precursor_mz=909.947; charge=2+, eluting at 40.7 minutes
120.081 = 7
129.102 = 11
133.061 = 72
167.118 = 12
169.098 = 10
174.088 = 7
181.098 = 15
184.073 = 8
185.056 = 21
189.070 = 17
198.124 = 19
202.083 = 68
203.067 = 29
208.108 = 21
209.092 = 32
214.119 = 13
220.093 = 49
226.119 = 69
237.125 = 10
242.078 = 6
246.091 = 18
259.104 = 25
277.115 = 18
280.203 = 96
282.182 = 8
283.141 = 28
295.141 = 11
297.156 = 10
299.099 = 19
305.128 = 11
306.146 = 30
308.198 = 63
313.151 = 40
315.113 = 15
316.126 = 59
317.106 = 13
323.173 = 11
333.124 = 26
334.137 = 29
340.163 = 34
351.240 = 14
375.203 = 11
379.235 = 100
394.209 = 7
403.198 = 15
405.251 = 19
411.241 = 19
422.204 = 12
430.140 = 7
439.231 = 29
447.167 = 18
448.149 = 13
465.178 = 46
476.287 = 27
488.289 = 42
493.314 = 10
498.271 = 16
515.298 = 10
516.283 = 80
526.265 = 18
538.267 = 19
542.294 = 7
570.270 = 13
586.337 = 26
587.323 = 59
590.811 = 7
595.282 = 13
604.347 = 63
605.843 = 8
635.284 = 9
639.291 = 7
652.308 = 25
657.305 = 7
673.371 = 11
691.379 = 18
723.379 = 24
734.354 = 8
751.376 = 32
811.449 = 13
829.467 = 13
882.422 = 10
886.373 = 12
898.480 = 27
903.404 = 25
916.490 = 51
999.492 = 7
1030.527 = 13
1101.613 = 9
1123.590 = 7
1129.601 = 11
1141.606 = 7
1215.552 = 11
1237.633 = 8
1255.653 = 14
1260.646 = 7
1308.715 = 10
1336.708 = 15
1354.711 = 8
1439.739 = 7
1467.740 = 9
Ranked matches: {"QPPPLAPQSPQGGVMGGSN": "99%"}
Theoretical neutral mass: 1817.8730 Da
Matched intensity: 72%
Bond coverage: 12 of 18
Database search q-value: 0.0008
Order taken from the database: Q1-P2, P4-A6, P7-Q8, P10-Q11
Fragment matches: {"y1": 133.061, "int AP": 169.098, "int MG": 189.070, "a2": 198.124, "y2-H2O": 202.083, "y2-NH3": 203.067, "b2-H2O": 208.108, "b2-NH3": 209.092, "int GGV": 214.119, "y2": 220.093, "b2": 226.119, "int MGG": 246.091, "y3-H2O": 259.104, "y3": 277.115, "int PLA": 282.182, "int PQG": 283.141, "int PQS-H2O": 295.141, "int APQ": 297.156, "b3-NH3": 306.146, "int PPL": 308.198, "int PQS": 313.151, "y4-H2O": 316.126, "y4-NH3": 317.106, "b3": 323.173, "int MGGS": 333.124, "y4": 334.137, "int PQGG": 340.163, "int PPLA": 379.235, "b4-NH3": 403.198, "int PPPL": 405.251, "int PQGGV": 439.231, "y5-H2O": 447.167, "y5-NH3": 448.149, "y5": 465.178, "int PPPLA": 476.287, "b5-H2O": 515.298, "b5-NH3": 516.283, "int PQSPQ": 538.267, "int PQGGVM": 570.270, "b6-H2O": 586.337, "b6-NH3": 587.323, "int PQSPQG": 595.282, "b6": 604.347, "b8-H2O": 811.449, "b8": 829.467, "y10-NH3": 886.373, "b9-H2O": 898.480, "y10": 903.404, "b9": 916.490, "b11-H2O": 1123.590, "b11": 1141.606, "y13": 1215.552, "b13-H2O": 1237.633, "b13": 1255.653, "b14-H2O": 1336.708, "b14": 1354.711, "b15-H2O": 1467.740}

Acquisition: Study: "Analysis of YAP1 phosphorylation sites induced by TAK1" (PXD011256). The sample is from Homo sapiens. Conditions of this sample: strain: HEK293T; material: cells; genotype: Flag-YAP with HA-TAK1 kinase-dead overexpression; extract: anti-Flag immunoprecipitate (YAP). Protein digestion was performed with trypsin. Instrument: LTQ Orbitrap Elite (fragmentation by HCD).